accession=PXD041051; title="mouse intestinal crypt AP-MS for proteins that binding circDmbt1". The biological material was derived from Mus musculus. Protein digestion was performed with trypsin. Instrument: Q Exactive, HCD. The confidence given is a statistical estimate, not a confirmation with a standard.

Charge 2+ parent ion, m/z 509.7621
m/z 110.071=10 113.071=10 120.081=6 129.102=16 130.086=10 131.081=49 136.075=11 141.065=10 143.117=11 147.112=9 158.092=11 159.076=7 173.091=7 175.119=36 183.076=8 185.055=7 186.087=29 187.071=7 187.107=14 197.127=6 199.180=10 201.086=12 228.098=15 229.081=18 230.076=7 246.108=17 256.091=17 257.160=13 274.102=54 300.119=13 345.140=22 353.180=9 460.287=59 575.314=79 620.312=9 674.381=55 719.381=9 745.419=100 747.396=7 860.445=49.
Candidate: (+57.02)-TDAVDSVVR [strong]
Calculated monoisotopic mass: 1017.5091 Da | Precursor error: +0.5 ppm | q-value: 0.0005 | Source protein: Staphylococcal nuclease domain-containing protein 1 (Snd1, Q78PY7) | Organism: Mus musculus | Order not fixed by the main ion series: S6-V8
Peak annotations: a1 131.081; y1-NH3 158.092; b1 159.076; y1 175.119; internal-DA 187.071; internal-SV 187.107; a2 246.108; b2-H2O 256.091; y2-NH3 257.160; b2 274.102; b3 345.140; y4 460.287; y5 575.314; y6 674.381; y7 745.419; y8 860.445